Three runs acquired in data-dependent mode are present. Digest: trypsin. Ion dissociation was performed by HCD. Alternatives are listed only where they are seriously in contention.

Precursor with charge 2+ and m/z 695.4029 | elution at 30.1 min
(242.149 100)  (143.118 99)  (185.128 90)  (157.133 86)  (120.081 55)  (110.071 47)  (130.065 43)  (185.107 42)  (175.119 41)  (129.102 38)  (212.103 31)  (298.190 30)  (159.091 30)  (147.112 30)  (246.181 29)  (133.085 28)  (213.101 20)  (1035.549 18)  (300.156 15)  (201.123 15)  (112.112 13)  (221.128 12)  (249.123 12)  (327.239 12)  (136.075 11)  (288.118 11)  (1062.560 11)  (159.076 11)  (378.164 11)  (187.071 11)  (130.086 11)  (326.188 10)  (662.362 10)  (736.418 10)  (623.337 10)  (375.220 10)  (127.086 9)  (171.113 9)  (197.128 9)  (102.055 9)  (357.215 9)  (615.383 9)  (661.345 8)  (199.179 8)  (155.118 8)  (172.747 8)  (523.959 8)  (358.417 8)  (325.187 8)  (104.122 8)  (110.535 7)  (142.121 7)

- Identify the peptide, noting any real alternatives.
  #1 LAGIGELITFEVK | 0.99

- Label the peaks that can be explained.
    102.055 imm(E)
  120.081 imm(F)
  129.102 y1-H2O+
  130.086 y1-NH3+
  147.112 y1+
  157.133 a2+
  185.128 b2+
  242.149 b3+
  246.181 y2+
  300.156 internal-IGE
  357.215 y3-H2O+
  375.220 y3+
  378.164 internal-TFE
  623.337 y5+
  736.418 y6+

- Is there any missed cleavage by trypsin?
  Missed cleavages: none.

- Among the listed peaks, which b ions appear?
  b2 and b3.